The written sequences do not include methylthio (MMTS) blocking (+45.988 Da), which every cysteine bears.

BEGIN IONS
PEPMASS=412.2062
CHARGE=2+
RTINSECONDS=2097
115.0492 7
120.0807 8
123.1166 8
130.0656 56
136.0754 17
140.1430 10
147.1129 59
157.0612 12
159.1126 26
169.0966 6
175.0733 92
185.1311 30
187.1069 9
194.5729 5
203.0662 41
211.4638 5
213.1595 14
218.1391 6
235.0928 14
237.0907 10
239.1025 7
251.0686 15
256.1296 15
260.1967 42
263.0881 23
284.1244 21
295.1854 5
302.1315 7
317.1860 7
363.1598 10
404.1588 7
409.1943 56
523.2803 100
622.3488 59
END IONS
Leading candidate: DSVICLK [highly likely]
PTMs: only the fixed ones; Chemical formula: C34H62N8O11S2; Theoretical neutral mass: 822.3979 Da; Error: -0.1 ppm; Share of listed intensity explained: 39%; Cleavages seen: 5 of 6; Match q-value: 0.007; Source protein: Complement decay-accelerating factor (CD55, P08174); Position in protein: 77-83; Protein's organism: Homo sapiens; Precursor neutral mass: 822.398 Da
Fragment matches: 175.0733 is a2 | 147.1129 is y1 | 409.1943 is y3 | 260.1967 is y2 | 203.0662 is b2 | 284.1244 is b3-18 | 302.1315 is b3

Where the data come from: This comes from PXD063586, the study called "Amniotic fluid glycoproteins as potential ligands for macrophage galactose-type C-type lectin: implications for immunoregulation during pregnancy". The sample was sourced from Homo sapiens. Conditions of this sample: material: amniotic fluid. Proteolytic enzyme: trypsin. Measurements were performed with Orbitrap Exploris 480 as the instrument.